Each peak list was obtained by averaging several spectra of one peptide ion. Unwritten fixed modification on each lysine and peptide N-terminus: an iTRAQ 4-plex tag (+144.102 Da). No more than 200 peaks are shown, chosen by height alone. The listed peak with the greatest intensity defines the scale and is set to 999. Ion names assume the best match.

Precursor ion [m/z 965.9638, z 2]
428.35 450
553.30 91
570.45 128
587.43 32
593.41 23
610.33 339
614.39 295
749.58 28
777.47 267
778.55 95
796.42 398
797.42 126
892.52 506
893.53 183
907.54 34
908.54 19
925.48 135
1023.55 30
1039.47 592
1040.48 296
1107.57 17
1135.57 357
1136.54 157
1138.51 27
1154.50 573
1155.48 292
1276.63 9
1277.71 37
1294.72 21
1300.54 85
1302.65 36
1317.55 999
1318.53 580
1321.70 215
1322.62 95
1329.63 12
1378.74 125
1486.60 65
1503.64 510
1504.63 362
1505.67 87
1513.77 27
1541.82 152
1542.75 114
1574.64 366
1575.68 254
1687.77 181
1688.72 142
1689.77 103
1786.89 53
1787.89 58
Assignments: 553.30 = y4; 610.33 = y5; 796.42 = y6; 925.48 = y7; 1039.47 = y8; 1154.50 = y9; 1317.55 = y10; 1503.64 = y11; 1574.64 = y12; 1687.77 = y13; 428.35 = b3; 614.39 = b4; 777.47 = b5; 892.52 = b6; 1135.57 = b8; 1321.70 = b9; 1378.74 = b10; 1541.82 = b11; 593.41 = y5-NH3; 907.54 = y7-H2O; 1300.54 = y10-NH3; 1486.60 = y11-NH3; 749.58 = a5; 1107.57 = a8; 1513.77 = a11; 778.55 = b5 isotope; 797.42 = y6 isotope; 893.53 = b6 isotope; 1040.48 = y8 isotope; 1155.48 = y9 isotope; 1318.53 = y10 isotope; 1322.62 = b9 isotope; 1504.63 = y11 isotope; 1542.75 = b11 isotope; 1575.68 = y12 isotope; 1688.72 = y13 isotope
Sequence: VIAWYDNEWGYSQR, 99%
Molecular formula: C87[13C]3H123N22[15N]O25
Calculated mass: 1929.9131 Da

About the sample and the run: Material from Arabidopsis thaliana was analysed. Fragmentation technique: CID. The fragment scans are low resolution (about ±0.5 m/z).